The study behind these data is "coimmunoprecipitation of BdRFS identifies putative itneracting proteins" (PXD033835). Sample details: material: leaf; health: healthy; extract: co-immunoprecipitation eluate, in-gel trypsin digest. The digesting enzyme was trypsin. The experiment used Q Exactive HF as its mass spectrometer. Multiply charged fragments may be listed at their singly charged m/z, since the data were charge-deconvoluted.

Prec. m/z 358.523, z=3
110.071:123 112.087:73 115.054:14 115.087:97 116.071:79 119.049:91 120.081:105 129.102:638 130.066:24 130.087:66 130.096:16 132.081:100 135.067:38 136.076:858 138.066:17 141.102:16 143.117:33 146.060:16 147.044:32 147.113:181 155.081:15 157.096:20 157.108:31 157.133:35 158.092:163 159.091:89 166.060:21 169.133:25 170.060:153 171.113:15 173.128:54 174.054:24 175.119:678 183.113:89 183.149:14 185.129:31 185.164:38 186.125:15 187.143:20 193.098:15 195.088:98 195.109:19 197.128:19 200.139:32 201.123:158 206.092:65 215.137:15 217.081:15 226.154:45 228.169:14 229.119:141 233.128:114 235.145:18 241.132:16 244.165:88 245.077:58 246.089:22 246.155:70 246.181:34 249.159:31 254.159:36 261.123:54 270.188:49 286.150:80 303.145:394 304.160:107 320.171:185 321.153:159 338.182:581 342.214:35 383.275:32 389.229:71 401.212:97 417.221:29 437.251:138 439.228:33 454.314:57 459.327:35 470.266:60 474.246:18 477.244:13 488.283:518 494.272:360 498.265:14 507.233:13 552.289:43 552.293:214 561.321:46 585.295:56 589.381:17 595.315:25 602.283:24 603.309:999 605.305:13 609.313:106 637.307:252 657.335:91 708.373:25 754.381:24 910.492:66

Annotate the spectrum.
136.076 imm Y, 175.119 y1, 338.182 y2, 303.145 b2-NH3, 494.272 y4, 637.307 b5, 320.171 b2, 158.092 y1-NH3, 321.153 y2-NH3, 437.251 y3, 609.313 a5, 657.335 y5, 112.087 imm R-NH3, 389.229 a3, 910.492 y7, 157.108 y1-H2O, 417.221 b3, 754.381 y6, 474.246 int. RPYG, 477.244 y4-NH3

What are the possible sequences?
YRPYGVYR (prob. 99%)

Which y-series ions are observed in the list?
y1, y2, y3, y4, y5, y6 and y7.